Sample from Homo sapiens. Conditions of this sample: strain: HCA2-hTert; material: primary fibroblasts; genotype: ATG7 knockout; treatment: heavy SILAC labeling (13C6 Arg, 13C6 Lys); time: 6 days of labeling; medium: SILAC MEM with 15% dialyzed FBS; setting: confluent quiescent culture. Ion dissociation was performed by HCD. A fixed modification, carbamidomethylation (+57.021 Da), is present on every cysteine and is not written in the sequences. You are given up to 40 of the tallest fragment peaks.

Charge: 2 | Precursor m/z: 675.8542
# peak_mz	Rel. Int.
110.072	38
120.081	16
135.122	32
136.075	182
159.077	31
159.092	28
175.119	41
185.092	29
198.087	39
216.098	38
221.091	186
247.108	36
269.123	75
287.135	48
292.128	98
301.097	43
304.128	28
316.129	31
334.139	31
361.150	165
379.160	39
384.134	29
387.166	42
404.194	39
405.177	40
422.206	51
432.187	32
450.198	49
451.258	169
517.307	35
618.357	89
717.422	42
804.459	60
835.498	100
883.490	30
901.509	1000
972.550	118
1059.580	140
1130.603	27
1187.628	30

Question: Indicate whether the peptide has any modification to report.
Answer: Negative.

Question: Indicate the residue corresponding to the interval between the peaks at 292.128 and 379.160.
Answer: They sit 87.032 apart, and that matches serine (S) (residue mass 87.032).

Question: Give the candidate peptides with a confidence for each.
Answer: YGASAPSVTSAALR
Confidence in the match: high, 99%
Close rivals: none

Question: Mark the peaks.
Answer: 901.509 -> y9, 221.091 -> b2, 136.075 -> Y immonium, 451.258 -> y9^2, 361.150 -> b4-H2O, 1059.580 -> y11, 972.550 -> y10, 292.128 -> b3, 618.357 -> y6, 804.459 -> y8, 450.198 -> b5, 287.135 -> internal GASA, 717.422 -> y7, 175.119 -> y1, 198.087 -> internal GAS-H2O, 379.160 -> b4, 216.098 -> internal GAS, 517.307 -> y5, 432.187 -> b5-H2O, 159.077 -> internal AS, 1187.628 -> y13, 883.490 -> y9-H2O, 185.092 -> internal PS, 1130.603 -> y12

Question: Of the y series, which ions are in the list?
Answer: y1, y5, y6, y7, y8, y9, y10, y11, y12 and y13.